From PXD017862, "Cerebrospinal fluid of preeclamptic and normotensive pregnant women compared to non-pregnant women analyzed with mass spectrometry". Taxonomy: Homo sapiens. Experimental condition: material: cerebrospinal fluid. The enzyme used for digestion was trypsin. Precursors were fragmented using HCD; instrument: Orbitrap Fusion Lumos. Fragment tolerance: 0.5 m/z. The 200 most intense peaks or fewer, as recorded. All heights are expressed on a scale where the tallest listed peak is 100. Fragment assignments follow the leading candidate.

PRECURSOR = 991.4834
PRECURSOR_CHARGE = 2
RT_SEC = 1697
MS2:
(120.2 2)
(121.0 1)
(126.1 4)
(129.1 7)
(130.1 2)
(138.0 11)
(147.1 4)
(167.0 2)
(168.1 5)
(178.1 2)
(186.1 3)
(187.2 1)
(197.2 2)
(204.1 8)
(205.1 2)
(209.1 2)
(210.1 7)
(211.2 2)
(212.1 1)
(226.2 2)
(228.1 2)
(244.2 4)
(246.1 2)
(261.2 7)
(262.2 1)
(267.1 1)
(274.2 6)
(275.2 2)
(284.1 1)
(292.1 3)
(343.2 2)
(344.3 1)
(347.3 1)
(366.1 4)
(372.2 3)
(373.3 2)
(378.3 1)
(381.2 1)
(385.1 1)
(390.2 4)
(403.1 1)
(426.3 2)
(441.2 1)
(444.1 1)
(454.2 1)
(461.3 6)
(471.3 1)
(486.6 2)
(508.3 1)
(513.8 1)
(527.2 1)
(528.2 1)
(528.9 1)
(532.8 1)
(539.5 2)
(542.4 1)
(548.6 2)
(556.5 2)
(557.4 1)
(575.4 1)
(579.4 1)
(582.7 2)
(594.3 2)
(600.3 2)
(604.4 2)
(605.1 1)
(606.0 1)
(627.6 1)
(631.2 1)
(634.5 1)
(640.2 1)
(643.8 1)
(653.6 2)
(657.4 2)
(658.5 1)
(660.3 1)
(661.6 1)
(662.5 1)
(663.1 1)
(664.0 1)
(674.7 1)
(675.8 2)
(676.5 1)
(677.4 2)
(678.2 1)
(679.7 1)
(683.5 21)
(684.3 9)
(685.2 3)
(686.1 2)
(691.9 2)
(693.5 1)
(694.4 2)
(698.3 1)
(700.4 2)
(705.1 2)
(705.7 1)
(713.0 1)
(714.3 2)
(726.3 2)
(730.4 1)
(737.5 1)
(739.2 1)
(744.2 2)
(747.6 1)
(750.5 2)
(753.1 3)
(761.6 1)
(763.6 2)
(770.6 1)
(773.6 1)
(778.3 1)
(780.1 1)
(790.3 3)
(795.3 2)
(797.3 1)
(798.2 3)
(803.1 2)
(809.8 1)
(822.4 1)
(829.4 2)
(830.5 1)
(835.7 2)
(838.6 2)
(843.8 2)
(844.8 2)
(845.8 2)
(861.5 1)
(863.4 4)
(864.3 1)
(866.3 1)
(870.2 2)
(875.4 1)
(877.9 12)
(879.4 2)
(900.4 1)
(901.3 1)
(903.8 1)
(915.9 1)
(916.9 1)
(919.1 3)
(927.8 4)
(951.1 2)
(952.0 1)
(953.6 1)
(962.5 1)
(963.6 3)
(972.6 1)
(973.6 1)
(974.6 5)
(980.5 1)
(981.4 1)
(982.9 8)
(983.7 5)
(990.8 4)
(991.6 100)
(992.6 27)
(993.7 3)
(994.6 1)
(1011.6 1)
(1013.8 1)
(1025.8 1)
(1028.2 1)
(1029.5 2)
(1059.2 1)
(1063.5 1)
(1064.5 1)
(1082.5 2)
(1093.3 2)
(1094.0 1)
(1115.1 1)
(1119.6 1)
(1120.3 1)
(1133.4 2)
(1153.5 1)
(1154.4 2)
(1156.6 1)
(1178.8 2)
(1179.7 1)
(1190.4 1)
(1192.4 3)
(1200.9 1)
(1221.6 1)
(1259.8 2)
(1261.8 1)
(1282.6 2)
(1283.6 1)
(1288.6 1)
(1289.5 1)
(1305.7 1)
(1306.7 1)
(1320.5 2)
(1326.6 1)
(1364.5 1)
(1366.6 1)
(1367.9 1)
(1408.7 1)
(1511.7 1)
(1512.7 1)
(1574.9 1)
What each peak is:
y1-18 129.1
y1 147.1
b2-18 210.1
b2 228.1
y2-17 244.2
y2 261.2
b3 343.2
y3-18 372.2
y3 390.2
y4 461.3
b4 471.3
y6 677.4
y6 iso1 678.2
b6-17 683.5
b6-17 iso1 684.3
b6 700.4
y7 790.3
b7 829.4
b7 iso1 830.5
y15^2 877.9
b8 900.4
y16^2 927.8
y8 953.6
parent-18^2 982.9
b9 1029.5
y9-18 1064.5
y9 1082.5
y10 1153.5
b10 1192.4
y11 1282.6
y11 iso1 1283.6
b11-17 1288.6
b11 1305.7
b11 iso1 1306.7
b12 1408.7
y13 1511.7
y13 iso1 1512.7
b14-18 1574.9
Hits: {"KVDKNDEAEYICIAENK": "very strong, 99%"}
Precursor mass error: +3.0 ppm
Share of listed intensity explained: 25%
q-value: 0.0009
Protein: Neural cell adhesion molecule 1 (NCAM1, P13591)
Position in protein: 276-292
Species: Homo sapiens